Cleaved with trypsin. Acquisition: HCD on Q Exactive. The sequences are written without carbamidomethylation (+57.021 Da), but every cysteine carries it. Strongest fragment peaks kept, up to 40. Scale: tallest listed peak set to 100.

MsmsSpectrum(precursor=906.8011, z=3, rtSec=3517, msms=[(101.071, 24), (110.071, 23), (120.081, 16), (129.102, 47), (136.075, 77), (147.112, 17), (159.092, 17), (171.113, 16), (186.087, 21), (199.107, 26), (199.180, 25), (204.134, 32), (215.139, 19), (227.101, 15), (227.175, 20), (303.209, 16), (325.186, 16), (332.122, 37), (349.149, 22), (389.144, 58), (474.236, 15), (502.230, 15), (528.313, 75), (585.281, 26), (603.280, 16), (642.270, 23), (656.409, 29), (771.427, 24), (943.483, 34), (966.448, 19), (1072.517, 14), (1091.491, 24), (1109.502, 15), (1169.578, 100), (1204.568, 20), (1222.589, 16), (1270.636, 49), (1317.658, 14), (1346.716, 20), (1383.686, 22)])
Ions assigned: y1 (147.112), y2 (204.134), y6 (528.313), y7 (656.409), y8 (771.427), y10 (943.483), y11 (1072.517), y12 (1169.578), y13 (1270.636), b2 (186.087), b3 (349.149), b11 (1109.502), b12 (1222.589), y1-H2O (129.102), b3-NH3 (332.122), b4-NH3 (389.144), b5-NH3 (502.230), b6-NH3 (603.280), b11-H2O (1091.491), b12-H2O (1204.568), b13-H2O (1317.658), a1 (101.071), int GL (171.113), int TP (199.107), int IL-CO (199.180), int LT (215.139), int PE (227.101), int IL (227.175), int PGAV (325.186), int PEGDDK (642.270), imm(Y) (136.075)
ID: QGYGLTETTSAILITPEGDDKPGAVGK
Estimated confidence: 99%
Molecular formula: C118H192N30O43
Monoisotopic mass: 2717.3760 Da
Error: +2.0 ppm
Share of listed intensity explained: 84%
Backbone bonds with an ion: 13 of 26
Neutral mass: 2717.381 Da
Order not shown by the fragments: Q1-G2, G4-A11, G18-D19, P22-V25